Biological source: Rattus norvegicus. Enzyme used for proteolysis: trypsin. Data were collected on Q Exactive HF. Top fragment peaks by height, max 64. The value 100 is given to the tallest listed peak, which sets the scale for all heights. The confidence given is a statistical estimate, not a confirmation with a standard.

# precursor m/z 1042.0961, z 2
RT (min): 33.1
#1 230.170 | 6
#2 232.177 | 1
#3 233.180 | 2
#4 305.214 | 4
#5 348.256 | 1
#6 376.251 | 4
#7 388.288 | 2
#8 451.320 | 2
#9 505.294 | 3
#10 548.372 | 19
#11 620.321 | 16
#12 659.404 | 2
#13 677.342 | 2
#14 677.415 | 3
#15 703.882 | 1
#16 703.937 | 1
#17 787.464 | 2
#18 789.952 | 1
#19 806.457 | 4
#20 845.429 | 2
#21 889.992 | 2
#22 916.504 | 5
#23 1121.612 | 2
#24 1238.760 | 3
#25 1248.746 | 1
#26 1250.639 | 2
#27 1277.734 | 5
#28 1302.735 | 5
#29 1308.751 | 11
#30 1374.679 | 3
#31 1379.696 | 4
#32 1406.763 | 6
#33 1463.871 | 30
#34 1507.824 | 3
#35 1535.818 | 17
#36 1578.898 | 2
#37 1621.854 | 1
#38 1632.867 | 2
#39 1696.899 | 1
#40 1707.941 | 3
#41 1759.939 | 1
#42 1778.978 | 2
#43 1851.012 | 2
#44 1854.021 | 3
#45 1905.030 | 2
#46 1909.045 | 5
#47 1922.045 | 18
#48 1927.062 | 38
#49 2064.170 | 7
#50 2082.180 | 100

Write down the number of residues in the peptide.
Its length is 11 residues.

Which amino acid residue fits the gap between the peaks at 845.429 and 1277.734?
Spacing 432.305 -> lysine (K) with a TMTpro tag, residue mass 432.302.

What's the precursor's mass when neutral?
Computed: 2082.178 Da. Method: (m/z − 1.00728) × 2.

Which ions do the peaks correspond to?
451.32 y1, 548.37 y2, 677.42 y3, 806.46 y4, 1238.76 y5, 1463.87 y8, 1578.90 y9, 789.95 y9^2+, 1707.94 y10, 376.25 b1, 505.29 b2, 620.32 b3, 677.34 b4, 845.43 b6, 1277.73 b7, 1535.82 b9, 1632.87 b10, 659.40 y3-H2O, 348.26 a1, 1507.82 a9, 305.21 intact tag

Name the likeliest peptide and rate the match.
[+304.2071]-AEDGPAK[+304.2071]EEPK[+304.2071], very high